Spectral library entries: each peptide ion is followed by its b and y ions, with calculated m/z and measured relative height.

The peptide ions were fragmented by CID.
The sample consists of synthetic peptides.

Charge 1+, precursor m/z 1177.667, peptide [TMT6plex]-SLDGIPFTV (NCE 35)
430.286 ... 0.030 "b2"; 463.255 ... 0.010 "y4"; 545.313 ... 0.460 "b3"; 602.335 ... 0.370 "b4"; 715.419 ... 1.000 "b5"
812.472 ... 0.020 "b6"; 959.540 ... 0.130 "b7"; 1060.588 ... 0.150 "b8"

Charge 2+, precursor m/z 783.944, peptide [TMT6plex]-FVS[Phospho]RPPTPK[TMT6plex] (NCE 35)
376.276 ... 0.380 "y1"; 377.239 ... 0.250 "b1"; 400.207 ... 0.020 "b4²⁺"; 448.733 ... 0.070 "b5²⁺"; 462.795 ... 0.060 "y6²⁺"
473.328 ... 0.860 "y2"; 476.307 ... 0.100 "b2"; 497.260 ... 0.040 "b6²⁺"; 546.294 ... 0.150 "y7²⁺"; 547.784 ... 0.040 "b7²⁺"
574.376 ... 0.130 "y3"; 595.828 ... 0.080 "y8²⁺"; 596.310 ... 0.320 "b8²⁺"; 643.305 ... 0.040 "b3"; 671.429 ... 0.780 "y4"
768.482 ... 1.000 "y5"; 799.406 ... 0.290 "b4"; 896.459 ... 0.050 "b5"; 924.583 ... 0.230 "y6"; 993.512 ... 0.160 "b6"
1091.581 ... 0.110 "y7"; 1094.560 ... 0.100 "b7"; 1190.650 ... 0.070 "y8"; 1191.612 ... 0.070 "b8"

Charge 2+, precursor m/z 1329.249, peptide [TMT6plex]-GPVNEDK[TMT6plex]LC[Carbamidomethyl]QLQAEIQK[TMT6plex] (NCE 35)
376.276 ... 0.030 "y1"; 483.313 ... 0.050 "b3"; 504.334 ... 0.190 "y2"; 597.356 ... 0.070 "b4"; 617.418 ... 0.290 "y3"
726.398 ... 0.120 "b5"; 746.461 ... 0.190 "y4"; 800.432 ... 0.030 "b10²⁺"; 817.498 ... 0.360 "y5"; 841.425 ... 1.000 "b6"
856.974 ... 0.020 "b11²⁺"; 909.040 ... 0.690 "y11²⁺"; 921.003 ... 0.120 "b12²⁺"; 945.557 ... 0.210 "y6"; 956.522 ... 0.130 "b13²⁺"
966.553 ... 0.080 "y12²⁺"; 1021.043 ... 0.330 "b14²⁺"; 1031.074 ... 0.020 "y13²⁺"; 1058.641 ... 0.220 "y7"; 1077.585 ... 0.300 "b15²⁺"
1088.096 ... 0.280 "y14²⁺"; 1137.630 ... 0.030 "y15²⁺"; 1141.614 ... 0.470 "b16²⁺"; 1186.699 ... 0.720 "y8"; 1198.683 ... 0.280 "b7"
1311.767 ... 0.790 "b8"; 1346.730 ... 0.270 "y9"; 1459.814 ... 0.260 "y10"; 1471.798 ... 0.120 "b9"; 1599.856 ... 0.190 "b10"
1712.941 ... 0.270 "b11"; 1817.072 ... 0.990 "y11"; 1840.999 ... 0.260 "b12"; 1912.036 ... 0.140 "b13"; 1932.099 ... 0.130 "y12"

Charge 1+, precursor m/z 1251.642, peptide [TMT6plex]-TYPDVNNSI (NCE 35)
447.220 ... 0.010 "y4"; 494.281 ... 0.280 "b2"; 591.334 ... 0.010 "b3"; 706.361 ... 1.000 "b4"; 758.368 ... 0.210 "y7"
805.429 ... 0.260 "b5"; 919.472 ... 0.230 "b6"; 921.431 ... 0.240 "y8"; 1033.515 ... 0.300 "b7"; 1120.547 ... 0.250 "b8"

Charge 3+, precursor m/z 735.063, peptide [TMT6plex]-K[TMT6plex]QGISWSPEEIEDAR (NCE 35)
246.156 ... 0.190 "y2"; 294.218 ... 0.010 "b1²⁺"; 358.247 ... 0.030 "b2²⁺"; 361.183 ... 0.020 "y3"; 386.758 ... 0.060 "b3²⁺"
443.300 ... 0.090 "b4²⁺"; 479.727 ... 0.020 "y8²⁺"; 486.816 ... 0.150 "b5²⁺"; 579.855 ... 0.070 "b6²⁺"; 587.428 ... 0.030 "b1"
603.310 ... 0.050 "y5"; 623.371 ... 0.310 "b7²⁺"; 671.898 ... 0.020 "b8²⁺"; 715.487 ... 0.030 "b2"; 716.341 ... 0.030 "y12²⁺"
772.508 ... 0.010 "b3"; 800.940 ... 0.100 "b10²⁺"; 857.482 ... 0.100 "b11²⁺"; 861.395 ... 0.020 "y7"; 885.592 ... 0.040 "b4"
922.004 ... 0.110 "b12²⁺"; 958.448 ... 0.170 "y8"; 972.624 ... 0.040 "b5"; 979.517 ... 1.000 "b13²⁺"; 1015.036 ... 0.030 "b14²⁺"
1045.480 ... 0.080 "y9"; 1158.703 ... 0.020 "b6"; 1231.559 ... 0.030 "y10"; 1245.736 ... 0.050 "b7"; 1318.591 ... 0.040 "y11"

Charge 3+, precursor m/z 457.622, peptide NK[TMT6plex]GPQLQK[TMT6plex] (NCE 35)
236.658 ... 0.030 "b2²⁺"; 252.671 ... 0.050 "y2²⁺"; 265.168 ... 0.030 "b3²⁺"; 309.213 ... 0.110 "y3²⁺"; 313.695 ... 0.080 "b4²⁺"
373.242 ... 0.030 "y4²⁺"; 376.276 ... 0.750 "y1"; 377.724 ... 0.560 "b5²⁺"; 421.768 ... 0.710 "y5²⁺"; 434.266 ... 0.480 "b6²⁺"
450.279 ... 0.420 "y6²⁺"; 472.308 ... 0.420 "b2"; 498.295 ... 0.280 "b7²⁺"; 504.334 ... 1.000 "y2"; 529.330 ... 0.330 "b3"
617.418 ... 0.560 "y3"; 626.382 ... 0.010 "b4"; 628.908 ... 0.010 "y7²⁺"; 745.477 ... 0.050 "y4"; 754.441 ... 0.050 "b5"
867.525 ... 0.020 "b6"

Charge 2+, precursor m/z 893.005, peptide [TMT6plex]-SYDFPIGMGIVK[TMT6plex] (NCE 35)
317.202 ... 0.030 "b1"; 376.276 ... 0.180 "y1"; 473.801 ... 0.030 "y7²⁺"; 475.344 ... 0.100 "y2"; 480.266 ... 0.050 "b2"
588.428 ... 0.030 "y3"; 595.292 ... 1.000 "b3"; 645.450 ... 0.150 "y4"; 742.361 ... 0.310 "b4"; 776.490 ... 0.050 "y5"
833.512 ... 0.240 "y6"; 839.414 ... 0.090 "b5"; 946.596 ... 0.040 "y7"; 952.498 ... 0.110 "b6"; 1009.519 ... 0.060 "b7"
1043.648 ... 0.410 "y8"; 1140.560 ... 0.070 "b8"; 1190.717 ... 0.680 "y9"; 1197.581 ... 0.060 "b9"; 1305.744 ... 0.050 "y10"
1310.665 ... 0.080 "b10"; 1409.734 ... 0.110 "b11"; 1468.807 ... 0.030 "y11"